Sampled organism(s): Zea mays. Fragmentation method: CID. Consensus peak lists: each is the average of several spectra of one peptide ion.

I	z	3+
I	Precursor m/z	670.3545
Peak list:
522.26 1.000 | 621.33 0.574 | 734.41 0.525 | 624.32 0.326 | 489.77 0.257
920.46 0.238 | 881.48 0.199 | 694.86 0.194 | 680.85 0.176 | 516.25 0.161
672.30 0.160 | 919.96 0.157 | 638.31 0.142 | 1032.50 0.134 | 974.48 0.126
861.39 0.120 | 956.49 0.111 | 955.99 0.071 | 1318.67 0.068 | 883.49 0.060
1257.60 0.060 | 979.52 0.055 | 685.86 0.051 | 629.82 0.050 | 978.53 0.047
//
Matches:
1. VATGKPESFGGPFLVPSYR (90%)
PTMs: none | Molecular formula: C94H141N23O26 | Calculated monoisotopic mass: 2008.0418 Da | Intensity explained: 75%
Fragment ions: 489.77 = y8^2 | 516.25 = b11^2 | 522.26 = y4 | 621.33 = y5 | 638.31 = b13^2 | 685.86 = b14-H2O^2 | 694.86 = b14^2 | 734.41 = y6 | 881.48 = y7 | 919.96 = y17^2 | 920.46 = y17^2 13C | 974.48 = b10 | 978.53 = y8 | 979.52 = y8 13C | 1257.60 = b13-H2O